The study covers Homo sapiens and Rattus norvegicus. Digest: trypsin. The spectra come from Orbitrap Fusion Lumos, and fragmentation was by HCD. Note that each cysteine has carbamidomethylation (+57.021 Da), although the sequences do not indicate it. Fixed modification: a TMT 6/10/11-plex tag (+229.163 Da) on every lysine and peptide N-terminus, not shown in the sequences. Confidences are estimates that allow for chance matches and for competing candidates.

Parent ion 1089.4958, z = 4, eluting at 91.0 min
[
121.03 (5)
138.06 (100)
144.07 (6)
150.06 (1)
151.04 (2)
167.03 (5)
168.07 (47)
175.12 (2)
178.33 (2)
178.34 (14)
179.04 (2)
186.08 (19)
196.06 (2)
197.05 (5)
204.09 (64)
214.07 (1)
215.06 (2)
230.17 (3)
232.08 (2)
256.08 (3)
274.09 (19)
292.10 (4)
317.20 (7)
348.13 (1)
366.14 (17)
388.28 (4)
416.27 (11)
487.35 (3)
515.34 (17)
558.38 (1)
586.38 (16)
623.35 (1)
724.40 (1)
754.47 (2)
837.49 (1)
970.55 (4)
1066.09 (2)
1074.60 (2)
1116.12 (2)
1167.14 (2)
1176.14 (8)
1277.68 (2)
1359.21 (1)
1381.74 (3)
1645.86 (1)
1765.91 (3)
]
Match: SVVAPATDGGLN(HexNAc4Hex5NeuAc2)LTSTFLR as its M+2 isotope
Reliability: good, 90%
Alternatives: n/a
PTMs: an N-glycan of composition HexNAc4Hex5NeuAc2 on N12 | Elemental formula: C176[13C]4H295N30[15N]O91 | Calculated monoisotopic mass: 4351.9514 Da | Bonds covered: 10 of 18 | Protein match: Prostaglandin-H2 D-isomerase (PTGDS, P41222) | Location: 67-85 | Protein's organism: Homo sapiens
Ion assignments:
[
121.03 (5) unknown
138.06 (100) HexNAc fragment oxonium
144.07 (6) HexNAc fragment oxonium
150.06 (1) unknown
151.04 (2) unknown
167.03 (5) unknown
168.07 (47) HexNAc-2H2O oxonium
175.12 (2) y1
178.33 (2) unknown
178.34 (14) unknown
179.04 (2) unknown
186.08 (19) HexNAc-H2O oxonium
196.06 (2) unknown
197.05 (5) unknown
204.09 (64) HexNAc oxonium
214.07 (1) unknown
215.06 (2) unknown
230.17 (3) intact tag
232.08 (2) unknown
256.08 (3) unknown
274.09 (19) NeuAc-H2O oxonium
292.10 (4) NeuAc oxonium
317.20 (7) b1
348.13 (1) unknown
366.14 (17) HexHexNAc oxonium
388.28 (4) a2
416.27 (11) b2
487.35 (3) a3
515.34 (17) b3
558.38 (1) a4
586.38 (16) b4
623.35 (1) y5
724.40 (1) y6
754.47 (2) b6
837.49 (1) y7
970.55 (4) b8
1066.09 (2) unknown
1074.60 (2) Y0^2
1116.12 (2) unknown
1167.14 (2) unknown
1176.14 (8) Y1^2
1277.68 (2) Y2^2
1359.21 (1) unknown
1381.74 (3) unknown
1645.86 (1) unknown
1765.91 (3) unknown
]